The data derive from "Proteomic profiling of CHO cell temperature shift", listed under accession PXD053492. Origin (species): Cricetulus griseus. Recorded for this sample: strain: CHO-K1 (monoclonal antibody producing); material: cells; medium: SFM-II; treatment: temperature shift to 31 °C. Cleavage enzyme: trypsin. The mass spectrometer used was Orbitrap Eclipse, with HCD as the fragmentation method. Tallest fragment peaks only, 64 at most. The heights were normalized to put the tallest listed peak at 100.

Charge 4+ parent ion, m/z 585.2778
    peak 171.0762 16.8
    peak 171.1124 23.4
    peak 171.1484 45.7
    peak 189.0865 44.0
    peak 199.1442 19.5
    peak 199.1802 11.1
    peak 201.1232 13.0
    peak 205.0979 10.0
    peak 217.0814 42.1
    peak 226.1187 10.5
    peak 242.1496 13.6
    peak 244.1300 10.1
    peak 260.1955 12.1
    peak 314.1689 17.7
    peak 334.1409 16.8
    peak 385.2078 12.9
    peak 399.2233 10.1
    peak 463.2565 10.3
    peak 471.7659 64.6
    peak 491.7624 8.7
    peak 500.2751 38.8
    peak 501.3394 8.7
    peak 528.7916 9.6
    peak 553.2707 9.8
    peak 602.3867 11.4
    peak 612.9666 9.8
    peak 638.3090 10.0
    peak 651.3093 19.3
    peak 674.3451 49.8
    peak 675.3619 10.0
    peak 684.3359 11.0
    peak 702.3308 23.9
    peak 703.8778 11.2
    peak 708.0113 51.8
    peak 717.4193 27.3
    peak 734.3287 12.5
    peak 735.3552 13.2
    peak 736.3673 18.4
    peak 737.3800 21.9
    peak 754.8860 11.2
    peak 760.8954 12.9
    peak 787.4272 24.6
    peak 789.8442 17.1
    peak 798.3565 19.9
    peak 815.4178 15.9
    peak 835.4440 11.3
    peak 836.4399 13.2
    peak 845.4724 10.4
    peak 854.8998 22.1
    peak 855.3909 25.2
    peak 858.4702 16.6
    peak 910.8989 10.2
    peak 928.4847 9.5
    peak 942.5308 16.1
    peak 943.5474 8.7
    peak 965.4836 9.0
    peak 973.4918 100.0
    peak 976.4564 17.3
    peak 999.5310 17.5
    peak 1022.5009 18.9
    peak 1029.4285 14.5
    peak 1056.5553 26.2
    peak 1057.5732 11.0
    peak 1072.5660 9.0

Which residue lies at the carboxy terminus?
R (arginine).

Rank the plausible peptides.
{"SEAVDKIQSTLHC(cam)C(cam)GVTNYR": "very strong"}

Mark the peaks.
189.0865 = a2, 217.0814 = b2, 553.2707 = y4, 612.9666 = y15^3, 651.3093 = y16^3, 684.3359 = y17^3, 708.0113 = y18^3, 734.3287 = y12^2, 735.3552 = b13^2, 789.8442 = y13-NH3^2, 798.3565 = y13^2, 854.8998 = y14^2, 976.4564 = y16^2, 1029.4285 = y8

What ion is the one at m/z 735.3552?
That's b13^2 at m/z 735.3552, in other words the first 13 residues (SEAVDKIQSTLHC), charge 2+.

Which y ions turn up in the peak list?
y4, y8, y12, y13, y14, y15, y16, y17 and y18.

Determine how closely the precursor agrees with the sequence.
The calculated m/z equals 585.2783; accordingly, the error equals -0.9 ppm.

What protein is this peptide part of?
Tetraspanin (Tspan6, G3H5Y9), residues 141 to 160.